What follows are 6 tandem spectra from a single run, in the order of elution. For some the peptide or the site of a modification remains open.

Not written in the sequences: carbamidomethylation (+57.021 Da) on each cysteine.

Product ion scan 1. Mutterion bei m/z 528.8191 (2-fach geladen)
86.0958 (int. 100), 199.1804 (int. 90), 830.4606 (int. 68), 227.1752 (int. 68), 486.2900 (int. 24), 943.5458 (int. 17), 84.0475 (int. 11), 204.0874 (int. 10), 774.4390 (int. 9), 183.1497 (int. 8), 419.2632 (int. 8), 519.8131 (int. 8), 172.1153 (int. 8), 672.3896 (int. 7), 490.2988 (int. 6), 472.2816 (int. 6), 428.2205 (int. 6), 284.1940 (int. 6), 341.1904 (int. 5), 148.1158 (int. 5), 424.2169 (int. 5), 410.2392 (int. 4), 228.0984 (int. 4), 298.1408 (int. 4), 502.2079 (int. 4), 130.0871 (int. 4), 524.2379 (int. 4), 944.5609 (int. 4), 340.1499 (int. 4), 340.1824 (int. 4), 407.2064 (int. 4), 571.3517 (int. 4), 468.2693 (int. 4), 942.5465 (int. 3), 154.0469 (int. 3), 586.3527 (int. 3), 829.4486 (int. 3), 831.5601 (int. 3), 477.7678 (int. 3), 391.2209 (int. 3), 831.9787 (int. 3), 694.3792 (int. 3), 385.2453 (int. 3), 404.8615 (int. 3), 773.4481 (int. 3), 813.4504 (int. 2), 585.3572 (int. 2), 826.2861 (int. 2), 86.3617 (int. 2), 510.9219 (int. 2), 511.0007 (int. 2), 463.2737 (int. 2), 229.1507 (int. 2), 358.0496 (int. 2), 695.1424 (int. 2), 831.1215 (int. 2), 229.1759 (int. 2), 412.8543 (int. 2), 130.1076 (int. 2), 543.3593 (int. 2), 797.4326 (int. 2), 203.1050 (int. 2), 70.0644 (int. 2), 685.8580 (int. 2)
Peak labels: 486.2900 [y4], 585.3572 [y5 +V], 672.3896 [y6 +S], 773.4481 [y7 +T], 830.4606 [y8 +G], 943.5458 [y9 +L], 227.1752 [b2 +IL], 284.1940 [b3 +G], 385.2453 [b4 +T], 472.2816 [b5 +S], 571.3517 [b6 +V], 130.0871 [y1-17], 813.4504 [y8-17], 463.2737 [y9-18^2+], 199.1804 [a2], 519.8131 [prec-18^2+], 70.0644 [P immonium], 86.0958 [L/I immonium]
Likeliest peptide: ILGTSVPIEK (0.99)
Formula: C48H85N11O15 | Explained intensity: 70% | Protein's organism: Equus caballus | Measured neutral mass: 1055.624 Da

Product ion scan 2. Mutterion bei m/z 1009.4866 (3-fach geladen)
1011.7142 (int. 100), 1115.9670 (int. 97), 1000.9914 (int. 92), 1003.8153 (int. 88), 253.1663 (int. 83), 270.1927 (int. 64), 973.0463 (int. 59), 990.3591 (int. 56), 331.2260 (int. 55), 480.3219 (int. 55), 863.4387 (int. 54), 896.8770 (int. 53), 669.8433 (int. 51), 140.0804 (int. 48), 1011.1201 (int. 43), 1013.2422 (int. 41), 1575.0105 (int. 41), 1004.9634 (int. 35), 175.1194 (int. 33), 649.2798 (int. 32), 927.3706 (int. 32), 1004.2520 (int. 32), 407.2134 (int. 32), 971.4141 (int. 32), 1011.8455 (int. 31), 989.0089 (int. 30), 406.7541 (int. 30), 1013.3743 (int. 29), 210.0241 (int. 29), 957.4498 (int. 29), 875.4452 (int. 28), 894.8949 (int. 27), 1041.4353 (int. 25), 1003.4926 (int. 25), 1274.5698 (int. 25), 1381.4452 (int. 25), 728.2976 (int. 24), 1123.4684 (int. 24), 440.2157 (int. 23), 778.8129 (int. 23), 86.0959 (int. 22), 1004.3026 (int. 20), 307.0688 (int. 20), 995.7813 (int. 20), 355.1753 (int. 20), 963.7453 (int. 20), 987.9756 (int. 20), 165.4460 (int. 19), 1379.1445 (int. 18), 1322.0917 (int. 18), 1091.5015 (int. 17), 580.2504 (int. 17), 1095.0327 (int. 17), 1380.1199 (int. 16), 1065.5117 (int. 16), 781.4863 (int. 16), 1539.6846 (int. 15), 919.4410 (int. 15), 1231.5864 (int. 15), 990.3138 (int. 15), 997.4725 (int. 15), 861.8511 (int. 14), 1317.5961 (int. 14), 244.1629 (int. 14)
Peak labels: 175.1194 [y1 +R], 331.2260 [y2 +R], 580.2504 [y9^2+], 778.8129 [y12^2+ +MEH], 1123.4684 [y18^2+], 1379.1445 [y23^2+], 270.1927 [b2 +IR], 480.3219 [b4 +PI], 781.4863 [b7 +TSI], 1322.0917 [y22-17^2+], 253.1663 [b2-17], 1231.5864 [b21-18^2+], 1003.4926 [prec-18^3+], 1003.8153 [prec-17^3+], 86.0959 [L/I immonium]
Likeliest peptide: IRPITSIGQVQNYMEHHCNNSTDRR (0.90)
Formula: C124H200N44O41S2 | Explained intensity: 26% | Protein's organism: Equus caballus | Measured neutral mass: 3025.438 Da

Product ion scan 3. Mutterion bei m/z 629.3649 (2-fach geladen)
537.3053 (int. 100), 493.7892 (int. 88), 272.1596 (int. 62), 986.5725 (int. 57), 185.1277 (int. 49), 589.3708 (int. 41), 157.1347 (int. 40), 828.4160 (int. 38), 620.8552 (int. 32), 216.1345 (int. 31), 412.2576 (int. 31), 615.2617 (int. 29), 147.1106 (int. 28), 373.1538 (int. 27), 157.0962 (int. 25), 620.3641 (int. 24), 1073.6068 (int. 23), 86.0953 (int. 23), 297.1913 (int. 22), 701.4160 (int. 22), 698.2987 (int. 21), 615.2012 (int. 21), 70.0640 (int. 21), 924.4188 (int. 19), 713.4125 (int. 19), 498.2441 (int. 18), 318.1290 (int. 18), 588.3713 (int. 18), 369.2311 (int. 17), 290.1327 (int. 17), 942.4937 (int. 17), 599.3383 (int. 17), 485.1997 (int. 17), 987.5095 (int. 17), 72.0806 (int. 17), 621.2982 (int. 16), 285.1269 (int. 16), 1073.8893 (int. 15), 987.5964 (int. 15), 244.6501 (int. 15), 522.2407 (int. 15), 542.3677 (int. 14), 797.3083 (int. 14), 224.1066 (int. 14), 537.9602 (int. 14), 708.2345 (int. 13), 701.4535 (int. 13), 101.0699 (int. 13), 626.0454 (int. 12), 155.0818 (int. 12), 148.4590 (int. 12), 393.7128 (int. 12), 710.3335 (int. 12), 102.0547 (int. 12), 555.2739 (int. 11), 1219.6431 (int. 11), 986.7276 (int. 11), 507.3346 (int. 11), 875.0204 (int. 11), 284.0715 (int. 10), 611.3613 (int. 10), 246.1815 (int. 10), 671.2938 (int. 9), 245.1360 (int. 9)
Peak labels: 147.1106 [y1 +K], 246.1815 [y2 +V], 588.3713 [y6], 701.4535 [y7 +L], 986.5725 [y10 +PGM], 493.7892 [y10^2+], 1073.6068 [y11 +S], 537.3053 [y11^2+], 185.1277 [b2 +AL], 272.1596 [b3 +S], 828.4160 [b9], 157.1347 [a2], 620.3641 [prec-18^2+], 620.8552 [prec-17^2+], 155.0818 [internal-PG], 373.1538 [internal-SPGM], 70.0640 [P immonium], 72.0806 [V immonium], 86.0953 [L/I immonium]
Likeliest peptide: ALSPGMLGTALVK (0.99)
Formula: C56H100N14O16S | Explained intensity: 48% | Measured neutral mass: 1256.715 Da

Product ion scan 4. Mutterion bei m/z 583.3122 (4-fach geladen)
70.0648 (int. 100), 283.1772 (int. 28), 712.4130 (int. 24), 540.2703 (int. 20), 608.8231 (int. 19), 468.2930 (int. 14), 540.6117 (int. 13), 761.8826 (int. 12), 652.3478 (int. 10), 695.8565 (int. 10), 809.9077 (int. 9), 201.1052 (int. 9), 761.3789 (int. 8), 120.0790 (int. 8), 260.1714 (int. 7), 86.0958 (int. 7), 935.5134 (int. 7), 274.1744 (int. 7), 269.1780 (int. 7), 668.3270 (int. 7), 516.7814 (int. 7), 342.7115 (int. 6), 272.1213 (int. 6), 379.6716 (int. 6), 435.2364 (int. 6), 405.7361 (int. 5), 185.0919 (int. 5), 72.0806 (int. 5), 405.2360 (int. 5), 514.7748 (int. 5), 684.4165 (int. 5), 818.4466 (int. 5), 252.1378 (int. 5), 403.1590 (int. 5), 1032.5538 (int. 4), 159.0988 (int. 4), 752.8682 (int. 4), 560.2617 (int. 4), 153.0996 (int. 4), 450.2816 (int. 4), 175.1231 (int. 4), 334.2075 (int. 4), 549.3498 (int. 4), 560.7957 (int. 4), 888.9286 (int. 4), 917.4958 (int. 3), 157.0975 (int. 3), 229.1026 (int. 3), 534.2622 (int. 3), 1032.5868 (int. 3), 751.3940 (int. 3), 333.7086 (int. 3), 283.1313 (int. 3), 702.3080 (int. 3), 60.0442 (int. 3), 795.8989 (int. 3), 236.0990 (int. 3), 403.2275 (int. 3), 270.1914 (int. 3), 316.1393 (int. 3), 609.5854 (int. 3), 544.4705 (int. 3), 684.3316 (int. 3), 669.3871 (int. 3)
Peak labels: 751.3940 [y5], 935.5134 [y7 +AL], 1032.5538 [y8 +P], 516.7814 [y8^2+], 608.8231 [y10^2+ +PS], 652.3478 [y11^2+ +S], 435.2364 [y11^3+], 695.8565 [y12^2+ +S], 761.3789 [y13^2+ +M], 809.9077 [y14^2+ +P], 540.2703 [y14^3+], 270.1914 [b2 +LR], 468.2930 [b4 +PT], 283.1772 [b5^2+ +P], 712.4130 [b6 +F], 405.2360 [b7^2+ +P], 917.4958 [y7-18], 752.8682 [y13-17^2+], 175.1231 [b3-18^2+], 450.2816 [b4-18], 274.1744 [b5-18^2+], 684.4165 [a6], 157.0975 [internal-SP-28], 185.0919 [internal-SP], 201.1052 [internal-PM-28], 229.1026 [internal-PM], 272.1213 [internal-SSP], 60.0442 [S immonium], 70.0648 [P immonium], 86.0958 [L/I immonium], 120.0790 [F immonium], 761.8826 [y13^2+ iso1]
Likeliest peptide: LRPTPFPMSSPSPALDFWKR (0.99)
Formula: C109H164N28O27S | Explained intensity: 72% | Measured neutral mass: 2329.220 Da

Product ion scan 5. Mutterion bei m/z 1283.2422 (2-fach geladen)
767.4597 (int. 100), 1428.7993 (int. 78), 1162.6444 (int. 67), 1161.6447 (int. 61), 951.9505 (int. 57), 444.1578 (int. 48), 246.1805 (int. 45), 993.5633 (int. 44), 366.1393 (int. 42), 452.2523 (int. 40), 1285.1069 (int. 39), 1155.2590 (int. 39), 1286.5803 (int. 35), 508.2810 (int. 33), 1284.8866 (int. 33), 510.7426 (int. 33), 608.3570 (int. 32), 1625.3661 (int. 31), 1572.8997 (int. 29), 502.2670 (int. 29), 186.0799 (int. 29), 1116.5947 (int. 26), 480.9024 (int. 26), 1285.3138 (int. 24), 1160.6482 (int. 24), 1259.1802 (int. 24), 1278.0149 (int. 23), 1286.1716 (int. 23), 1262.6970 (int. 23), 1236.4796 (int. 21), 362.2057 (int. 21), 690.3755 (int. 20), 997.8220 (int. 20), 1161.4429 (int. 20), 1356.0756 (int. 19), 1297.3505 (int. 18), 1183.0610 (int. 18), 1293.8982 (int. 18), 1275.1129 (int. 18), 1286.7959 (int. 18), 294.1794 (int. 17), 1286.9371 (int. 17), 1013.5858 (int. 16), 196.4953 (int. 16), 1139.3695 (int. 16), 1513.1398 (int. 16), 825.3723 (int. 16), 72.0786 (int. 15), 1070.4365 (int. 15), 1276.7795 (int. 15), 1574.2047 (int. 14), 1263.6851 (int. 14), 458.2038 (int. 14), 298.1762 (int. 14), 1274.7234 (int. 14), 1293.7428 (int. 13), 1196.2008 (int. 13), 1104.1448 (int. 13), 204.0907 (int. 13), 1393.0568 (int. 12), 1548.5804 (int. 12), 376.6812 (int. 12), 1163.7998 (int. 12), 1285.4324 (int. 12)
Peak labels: 246.1805 [y2 +VK], 767.4597 [y7], 993.5633 [y9 +PE], 1161.6447 [y11 +PA], 1262.6970 [y12 +T], 1572.8997 [b17], 1160.6482 [b24^2+], 1196.2008 [y24-18^2+], 608.3570 [b7-17], 1274.7234 [prec-17^2+], 294.1794 [internal-PPV], 298.1762 [internal-VTP], 72.0786 [V immonium], 1162.6444 [y11 iso1]
Likeliest peptide: GVAGALRPLVQAAVTPAPEPPVLDVK (0.60)
Measured neutral mass: 2564.470 Da

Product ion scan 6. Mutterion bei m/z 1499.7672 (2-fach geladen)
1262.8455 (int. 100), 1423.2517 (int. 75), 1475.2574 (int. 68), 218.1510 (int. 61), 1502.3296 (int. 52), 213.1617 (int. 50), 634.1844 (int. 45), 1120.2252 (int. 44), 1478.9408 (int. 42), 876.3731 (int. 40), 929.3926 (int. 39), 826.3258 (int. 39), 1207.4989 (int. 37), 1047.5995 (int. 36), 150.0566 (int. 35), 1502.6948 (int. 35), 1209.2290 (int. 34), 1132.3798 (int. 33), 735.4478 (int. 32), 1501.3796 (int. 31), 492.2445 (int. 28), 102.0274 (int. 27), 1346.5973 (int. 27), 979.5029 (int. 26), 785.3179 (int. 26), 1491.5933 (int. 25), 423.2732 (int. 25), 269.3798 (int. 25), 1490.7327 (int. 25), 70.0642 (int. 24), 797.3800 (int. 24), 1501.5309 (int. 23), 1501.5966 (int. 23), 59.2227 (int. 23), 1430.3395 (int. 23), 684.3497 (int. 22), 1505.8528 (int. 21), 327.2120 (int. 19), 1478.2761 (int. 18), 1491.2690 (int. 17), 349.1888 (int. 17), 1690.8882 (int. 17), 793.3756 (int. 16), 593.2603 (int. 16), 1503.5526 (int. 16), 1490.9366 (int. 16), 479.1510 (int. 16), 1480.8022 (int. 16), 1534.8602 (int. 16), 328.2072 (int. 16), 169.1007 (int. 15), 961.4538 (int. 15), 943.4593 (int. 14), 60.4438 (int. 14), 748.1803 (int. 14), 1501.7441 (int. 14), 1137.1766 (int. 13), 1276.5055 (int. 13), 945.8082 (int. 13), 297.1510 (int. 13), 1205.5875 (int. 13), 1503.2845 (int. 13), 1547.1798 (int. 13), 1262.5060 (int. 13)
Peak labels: 218.1510 [y2 +AK], 349.1888 [y3 +M], 593.2603 [y5 +DE], 793.3756 [y7 +SL], 961.4538 [y9 +PA], 327.2120 [b3 +LGR], 735.4478 [b7], 943.4593 [y9-18], 1490.7327 [prec-18^2+], 1491.2690 [prec-17^2+], 70.0642 [P immonium]
Likeliest peptide: LGRPTLPSEVGTIICDITNPASLDEMAK (0.90)
Formula: C128H216N34O44S2 | Explained intensity: 15% | Protein's organism: Equus caballus | Measured neutral mass: 2997.520 Da

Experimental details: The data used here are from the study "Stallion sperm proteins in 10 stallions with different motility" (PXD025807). Derived from Equus caballus. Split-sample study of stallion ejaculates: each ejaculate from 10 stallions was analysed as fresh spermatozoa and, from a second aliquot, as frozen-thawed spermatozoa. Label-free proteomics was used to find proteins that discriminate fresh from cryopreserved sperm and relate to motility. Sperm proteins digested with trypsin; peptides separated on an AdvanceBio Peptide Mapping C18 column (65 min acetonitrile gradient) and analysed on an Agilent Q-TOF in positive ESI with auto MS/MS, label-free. Experimental condition: material: spermatozoa; method: reversed-phase UHPLC, positive ESI, Q-TOF, auto MS/MS, label-free. Digestion: trypsin. The peptide ions were fragmented by CID.